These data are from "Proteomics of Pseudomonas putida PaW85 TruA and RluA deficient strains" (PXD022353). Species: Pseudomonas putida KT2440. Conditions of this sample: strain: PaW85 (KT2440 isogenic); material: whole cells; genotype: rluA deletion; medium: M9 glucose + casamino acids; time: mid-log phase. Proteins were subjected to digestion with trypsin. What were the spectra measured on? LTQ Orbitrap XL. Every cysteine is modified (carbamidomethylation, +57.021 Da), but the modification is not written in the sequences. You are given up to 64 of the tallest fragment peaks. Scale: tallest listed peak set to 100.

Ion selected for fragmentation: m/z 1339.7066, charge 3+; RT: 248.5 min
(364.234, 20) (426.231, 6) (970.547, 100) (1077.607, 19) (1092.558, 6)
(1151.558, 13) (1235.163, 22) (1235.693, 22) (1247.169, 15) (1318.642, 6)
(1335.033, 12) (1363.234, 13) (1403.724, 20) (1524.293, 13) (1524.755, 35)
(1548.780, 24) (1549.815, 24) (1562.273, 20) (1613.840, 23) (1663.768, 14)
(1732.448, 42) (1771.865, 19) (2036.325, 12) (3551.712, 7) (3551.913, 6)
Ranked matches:
  LLHIHENIPGVLSEINKVFAEN[Deamidated]GINISGQFLQTNEK	55%
Peak labels: 364.234 b_3, 970.547 b_8, 1077.607 b_19^2, 1151.558 y_10, 1235.163 b_22^2, 1524.293 y_28^2, 1548.780 y_14